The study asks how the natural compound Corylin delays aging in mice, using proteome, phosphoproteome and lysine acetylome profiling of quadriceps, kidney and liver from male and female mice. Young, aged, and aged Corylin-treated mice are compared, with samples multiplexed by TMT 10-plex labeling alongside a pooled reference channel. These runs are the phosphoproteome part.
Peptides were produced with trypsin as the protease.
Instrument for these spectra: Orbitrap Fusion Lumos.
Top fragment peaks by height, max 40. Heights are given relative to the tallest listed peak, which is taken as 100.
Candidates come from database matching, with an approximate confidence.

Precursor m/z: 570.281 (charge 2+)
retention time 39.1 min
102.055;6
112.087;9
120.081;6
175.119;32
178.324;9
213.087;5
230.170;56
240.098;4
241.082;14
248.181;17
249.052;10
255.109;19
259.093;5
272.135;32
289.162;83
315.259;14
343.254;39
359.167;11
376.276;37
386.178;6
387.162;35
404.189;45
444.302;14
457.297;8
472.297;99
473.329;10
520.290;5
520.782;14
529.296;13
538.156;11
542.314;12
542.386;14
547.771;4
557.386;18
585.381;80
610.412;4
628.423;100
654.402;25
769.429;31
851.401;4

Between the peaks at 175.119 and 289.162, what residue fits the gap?
Observed 114.043, residue mass 114.043, matched to asparagine (N).

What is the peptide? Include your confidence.
(+229.16)-LELC(+47.98)DNR
Certainty: high

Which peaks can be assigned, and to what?
102.055 E immonium; 112.087 R-NH3 immonium; 175.119 y1; 230.170 whole tag; 272.135 y2-NH3; 289.162 y2; 315.259 a1; 343.254 b1; 386.178 y3-H2O; 387.162 y3-NH3; 404.189 y3; 444.302 a2; 472.297 b2; 538.156 y4-NH3; 557.386 a3; 585.381 b3; 851.401 b5

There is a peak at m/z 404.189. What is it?
m/z 404.189, ion y3, the last 3 residues (DNR), charge 1+.

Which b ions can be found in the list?
b1, b2, b3 and b5.

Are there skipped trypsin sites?
None were missed.

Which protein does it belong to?
Cytochrome b-c1 complex subunit 6, mitochondrial (Uqcrh, P99028), residues 48 to 54.